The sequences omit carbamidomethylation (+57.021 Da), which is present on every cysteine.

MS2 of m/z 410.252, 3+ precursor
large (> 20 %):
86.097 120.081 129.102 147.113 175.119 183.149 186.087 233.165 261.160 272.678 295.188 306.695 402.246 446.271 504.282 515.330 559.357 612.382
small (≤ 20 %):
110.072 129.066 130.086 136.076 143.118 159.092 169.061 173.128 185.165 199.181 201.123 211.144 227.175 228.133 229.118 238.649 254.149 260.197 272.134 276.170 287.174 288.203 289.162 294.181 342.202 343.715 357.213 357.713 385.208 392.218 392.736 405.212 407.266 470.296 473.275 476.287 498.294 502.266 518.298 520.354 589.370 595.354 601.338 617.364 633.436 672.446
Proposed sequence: FKEVLPLLNR (99%)
Mods: none | Molecular formula: C58H97N15O14 | Cleavages seen: 8 of 9 | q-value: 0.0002 | Protein: 10 kDa heat shock protein, mitochondrial (PSYICH_LOCUS2647, A0A9P0CJL6) | Residues: 16-25 | Taxon: Psylliodes chrysocephalus | Neutral mass: 1227.734 Da | Order not shown by the fragments: F1-K2
Annotation:
86.10,immonium L/I
120.08,immonium F
175.12,y1
183.15,int(LP-CO)
199.18,int(LL-CO)
201.12,int(EV-CO)
211.14,int(LP)
227.18,int(LL)
228.13,int(LN)
229.12,int(EV)
272.13,y2-NH3
276.17,b2
289.16,y2
306.70,y5++
342.20,int(EVL)
357.21,int(KEV)
357.71,b6++
402.25,y3
405.21,b3
470.30,int(KEVL)
476.29,a4
504.28,b4
515.33,y4
589.37,a5
595.35,y5-NH3
612.38,y5
617.36,b5

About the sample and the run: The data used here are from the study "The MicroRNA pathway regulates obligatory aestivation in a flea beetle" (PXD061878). This sample is of Psylliodes chrysocephalus origin. Proteins were proteolysed with trypsin. Acquired on Q Exactive with HCD.